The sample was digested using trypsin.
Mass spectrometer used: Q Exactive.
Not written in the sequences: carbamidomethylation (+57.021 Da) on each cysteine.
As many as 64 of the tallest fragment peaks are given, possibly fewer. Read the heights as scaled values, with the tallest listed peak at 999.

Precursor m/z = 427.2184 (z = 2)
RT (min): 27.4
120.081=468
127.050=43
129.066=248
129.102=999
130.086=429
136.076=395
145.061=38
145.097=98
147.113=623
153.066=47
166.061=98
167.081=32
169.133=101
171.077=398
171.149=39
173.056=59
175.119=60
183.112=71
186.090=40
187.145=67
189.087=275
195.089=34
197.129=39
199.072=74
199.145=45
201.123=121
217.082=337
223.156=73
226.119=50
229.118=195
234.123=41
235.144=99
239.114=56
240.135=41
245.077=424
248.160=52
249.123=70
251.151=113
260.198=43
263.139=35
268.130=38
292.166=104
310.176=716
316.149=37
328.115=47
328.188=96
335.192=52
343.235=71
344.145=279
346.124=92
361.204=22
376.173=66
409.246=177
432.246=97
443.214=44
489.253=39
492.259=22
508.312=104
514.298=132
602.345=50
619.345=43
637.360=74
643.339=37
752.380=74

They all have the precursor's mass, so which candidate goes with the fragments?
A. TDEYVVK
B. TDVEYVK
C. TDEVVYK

It is C, TDEVVYK. Matches (b and y ions) = 6 for A, 6 for B and 8 for C.

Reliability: 99%
Identified fragments: y1 147.113; y2 310.176; y3 409.246; y4 508.312; y5 637.360; y6 752.380; b2 217.082; b3 346.124; y1-H2O 129.102; y1-NH3 130.086; y2-H2O 292.166; y5-H2O 619.345; b2-H2O 199.072; b3-H2O 328.115; a2 189.087; internal EVV 328.188; internal DEV 344.145; internal DEVV 443.214; immonium Y 136.076
Looks chimeric with: ITHHLANNIEKPSTK, 4+, precursor 426.49. Ions: y2 248.160; y3 335.192; y4 432.246; b4 489.253; b5 602.345